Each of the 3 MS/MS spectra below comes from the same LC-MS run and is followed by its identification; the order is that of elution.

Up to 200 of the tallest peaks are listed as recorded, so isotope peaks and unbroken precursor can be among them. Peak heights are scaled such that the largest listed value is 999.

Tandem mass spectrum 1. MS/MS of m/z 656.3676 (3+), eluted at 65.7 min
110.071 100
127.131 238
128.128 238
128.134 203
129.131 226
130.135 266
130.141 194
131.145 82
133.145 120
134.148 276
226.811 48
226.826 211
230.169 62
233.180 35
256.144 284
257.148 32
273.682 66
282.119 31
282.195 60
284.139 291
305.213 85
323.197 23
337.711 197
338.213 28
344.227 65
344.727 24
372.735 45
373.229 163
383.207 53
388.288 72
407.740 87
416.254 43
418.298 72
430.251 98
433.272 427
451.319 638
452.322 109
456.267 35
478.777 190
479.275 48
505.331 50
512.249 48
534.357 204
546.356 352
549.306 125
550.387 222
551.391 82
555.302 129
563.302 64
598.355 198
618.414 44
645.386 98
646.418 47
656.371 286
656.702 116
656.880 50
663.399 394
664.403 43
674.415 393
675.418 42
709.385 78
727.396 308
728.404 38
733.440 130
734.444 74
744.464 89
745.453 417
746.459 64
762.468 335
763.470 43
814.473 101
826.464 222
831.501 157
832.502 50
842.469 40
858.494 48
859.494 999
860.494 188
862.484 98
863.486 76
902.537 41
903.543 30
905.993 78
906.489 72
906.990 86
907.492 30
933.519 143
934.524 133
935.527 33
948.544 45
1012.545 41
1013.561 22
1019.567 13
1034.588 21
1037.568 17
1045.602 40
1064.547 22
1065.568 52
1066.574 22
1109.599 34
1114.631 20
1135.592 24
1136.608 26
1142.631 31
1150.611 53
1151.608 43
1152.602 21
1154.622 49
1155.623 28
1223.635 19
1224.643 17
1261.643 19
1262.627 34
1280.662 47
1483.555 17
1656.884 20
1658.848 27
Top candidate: [TMTpro]-ISLDEAMASGHVK[TMTpro] via the M+1 peak
Est. probability: 99%
Molecular formula: C73[13C]14H146N18[15N]4O26S; Intensity explained: 35%
Annotated peaks:
451.319 → y1 +K[TMTpro]
550.387 → y2 +V
344.227 → y3^2 +H
744.464 → y4 +G
372.735 → y4^2
831.501 → y5 +S
416.254 → y5^2
902.537 → y6 +A
418.298 → b1 +[TMTpro]-I
505.331 → b2 +S
618.414 → b3 +L
733.440 → b4 +D
862.484 → b5 +E
933.519 → b6 +A
1135.592 → b8 +MA
814.473 → y5-NH3
407.740 → y5-NH3^2
1261.643 → b10-H2O
282.119 → internal SGH
110.071 → H immonium
305.213 → intact tag
127.131 → reporter
128.128 → reporter
128.134 → reporter
129.131 → reporter
130.135 → reporter
130.141 → reporter
131.145 → reporter
133.145 → reporter
134.148 → reporter
344.727 → y3^2 isotope
452.322 → y1 isotope
551.391 → y2 isotope
734.444 → b4 isotope
832.502 → y5 isotope
863.486 → b5 isotope
903.543 → y6 isotope
934.524 → b6 isotope
935.527 → b6 2nd isotope

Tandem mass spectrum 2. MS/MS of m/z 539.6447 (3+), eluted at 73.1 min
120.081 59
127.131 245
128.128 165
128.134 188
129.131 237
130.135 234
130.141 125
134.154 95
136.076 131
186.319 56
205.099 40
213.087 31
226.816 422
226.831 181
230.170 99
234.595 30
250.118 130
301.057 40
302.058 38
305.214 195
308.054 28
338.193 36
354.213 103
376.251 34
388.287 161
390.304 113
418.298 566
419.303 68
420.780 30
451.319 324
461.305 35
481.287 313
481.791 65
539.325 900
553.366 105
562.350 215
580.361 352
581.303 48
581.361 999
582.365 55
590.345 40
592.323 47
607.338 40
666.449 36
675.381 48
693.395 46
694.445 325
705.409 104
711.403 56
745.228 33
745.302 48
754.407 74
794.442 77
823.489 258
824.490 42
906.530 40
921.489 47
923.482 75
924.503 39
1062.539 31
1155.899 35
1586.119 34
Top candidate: [TMTpro]-LYIET[Dehydrated]MEK[TMTpro]
Est. probability: 90%
Molecular formula: C62[13C]14H123N11[15N]4O20S; Precursor mass error: -1.1 ppm; Intensity explained: 61%
Annotated peaks:
451.319 → y1 +K[TMTpro]
580.361 → y2 +E
711.403 → y3 +M
794.442 → y4 +T[Dehydrated]
923.482 → y5 +E
418.298 → b1 +[TMTpro]-L
581.361 → b2 +Y
694.445 → b3 +I
823.489 → b4 +E
906.530 → b5 +T[Dehydrated]
562.350 → y2-H2O
693.395 → y3-H2O
390.304 → a1
553.366 → a2
666.449 → a3
213.087 → internal ET[Dehydrated]
136.076 → Y immonium
305.214 → intact tag
127.131 → reporter
128.128 → reporter
128.134 → reporter
129.131 → reporter
130.135 → reporter
130.141 → reporter
134.154 → reporter
419.303 → b1 isotope
582.365 → b2 isotope
824.490 → b4 isotope

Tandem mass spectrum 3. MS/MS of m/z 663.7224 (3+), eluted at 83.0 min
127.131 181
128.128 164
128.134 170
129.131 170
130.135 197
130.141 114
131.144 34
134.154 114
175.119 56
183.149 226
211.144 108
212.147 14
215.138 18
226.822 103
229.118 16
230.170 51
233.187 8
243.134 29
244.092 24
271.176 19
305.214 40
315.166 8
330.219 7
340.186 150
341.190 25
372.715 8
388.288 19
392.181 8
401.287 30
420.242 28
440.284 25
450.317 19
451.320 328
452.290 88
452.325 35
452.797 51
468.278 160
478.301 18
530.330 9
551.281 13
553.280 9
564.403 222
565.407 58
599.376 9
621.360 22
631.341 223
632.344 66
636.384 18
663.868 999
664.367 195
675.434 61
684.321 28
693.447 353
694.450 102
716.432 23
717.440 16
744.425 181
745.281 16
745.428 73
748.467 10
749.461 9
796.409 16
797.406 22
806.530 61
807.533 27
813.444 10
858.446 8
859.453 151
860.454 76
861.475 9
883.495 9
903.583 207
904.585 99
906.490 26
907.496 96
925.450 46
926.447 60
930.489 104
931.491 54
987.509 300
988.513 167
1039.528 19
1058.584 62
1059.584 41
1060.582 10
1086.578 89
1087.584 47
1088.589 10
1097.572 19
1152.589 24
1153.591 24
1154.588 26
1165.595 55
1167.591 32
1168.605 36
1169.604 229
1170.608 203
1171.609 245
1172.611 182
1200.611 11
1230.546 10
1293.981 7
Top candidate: [TMTpro]-YYLN[Deamidated]AGVPIEIK[TMTpro]
Est. probability: 99%
Molecular formula: C82[13C]14H151N15[15N]4O25; Precursor mass error: -1.3 ppm; Intensity explained: 63%
Annotated peaks:
451.320 → y1 +K[TMTpro]
564.403 → y2 +I
693.447 → y3 +E
806.530 → y4 +I
903.583 → y5 +P
452.290 → y5^2
468.278 → b1 +[TMTpro]-Y
631.341 → b2 +Y
744.425 → b3 +L
859.453 → b4 +N[Deamidated]
930.489 → b5 +A
987.509 → b6 +G
1086.578 → b7 +V
675.434 → y3-H2O
440.284 → a1
716.432 → a3
1058.584 → a7
183.149 → internal PI-CO
211.144 → internal PI
215.138 → internal IE-CO
229.118 → internal LN[Deamidated]
243.134 → internal IE
244.092 → internal N[Deamidated]AG
340.186 → internal PIE
392.181 → internal YLN[Deamidated]
305.214 → intact tag
127.131 → reporter
128.128 → reporter
128.134 → reporter
129.131 → reporter
130.135 → reporter
130.141 → reporter
131.144 → reporter
134.154 → reporter
212.147 → internal PI isotope
341.190 → internal PIE isotope
452.325 → y1 isotope
565.407 → y2 isotope
632.344 → b2 isotope
694.450 → y3 isotope
717.440 → a3 isotope
745.428 → b3 isotope
807.533 → y4 isotope
860.454 → b4 isotope
904.585 → y5 isotope
931.491 → b5 isotope
988.513 → b6 isotope
1059.584 → a7 isotope
1060.582 → a7 2nd isotope
1087.584 → b7 isotope
1088.589 → b7 2nd isotope

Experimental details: The protease used was trypsin. Acquisition was done on Orbitrap Fusion Lumos.